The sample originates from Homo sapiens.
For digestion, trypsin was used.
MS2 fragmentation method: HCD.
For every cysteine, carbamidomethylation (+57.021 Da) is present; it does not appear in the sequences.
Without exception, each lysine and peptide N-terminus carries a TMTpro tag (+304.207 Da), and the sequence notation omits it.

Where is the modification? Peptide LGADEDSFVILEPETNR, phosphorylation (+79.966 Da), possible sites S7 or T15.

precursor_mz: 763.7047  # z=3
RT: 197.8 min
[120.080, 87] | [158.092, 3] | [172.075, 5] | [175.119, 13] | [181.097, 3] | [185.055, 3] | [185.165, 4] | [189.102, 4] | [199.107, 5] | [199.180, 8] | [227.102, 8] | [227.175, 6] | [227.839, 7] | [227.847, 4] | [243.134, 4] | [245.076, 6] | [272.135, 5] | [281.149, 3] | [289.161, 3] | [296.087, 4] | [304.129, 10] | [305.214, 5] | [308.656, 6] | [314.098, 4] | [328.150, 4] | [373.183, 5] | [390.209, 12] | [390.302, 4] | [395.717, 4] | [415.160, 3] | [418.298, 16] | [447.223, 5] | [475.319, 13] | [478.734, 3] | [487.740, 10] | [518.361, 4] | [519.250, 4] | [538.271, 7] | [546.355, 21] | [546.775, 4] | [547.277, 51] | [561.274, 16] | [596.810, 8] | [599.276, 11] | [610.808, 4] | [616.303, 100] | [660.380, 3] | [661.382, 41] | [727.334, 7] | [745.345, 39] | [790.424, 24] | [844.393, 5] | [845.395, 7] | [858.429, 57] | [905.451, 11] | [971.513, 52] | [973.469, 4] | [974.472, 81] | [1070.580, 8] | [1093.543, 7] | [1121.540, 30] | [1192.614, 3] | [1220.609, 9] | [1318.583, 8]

The location is S7: LGADEDS[+79.9663]FVILEPETNR. The fragment evidence, y5 at 616.303, y7 at 858.429 and y8 at 971.513, agrees with S7 but not with T15.

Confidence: 99%
Annotation:
- imm. F, 120.080
- y1-NH3, 158.092
- y1, 175.119
- int(EP-CO), 199.107
- int(IL-CO), 199.180
- int(EP), 227.102
- int(IL), 227.175
- int(LE), 243.134
- int(DE), 245.076
- y2-NH3, 272.135
- y2, 289.161
- intact tag, 305.214
- y5++, 308.656
- int(PET), 328.150
- y3, 390.209
- a1, 390.302
- b1, 418.298
- b2, 475.319
- a3, 518.361
- y4, 519.250
- b3, 546.355
- y5-NH3, 599.276
- y5, 616.303
- b4, 661.382
- y6-H2O, 727.334
- y6, 745.345
- b5, 790.424
- y7, 858.429
- b6, 905.451
- y8, 971.513
- b7-H3PO4, 974.472
- y9, 1070.580
- b8-H3PO4, 1121.540
- b9-H3PO4, 1220.609
- b9, 1318.583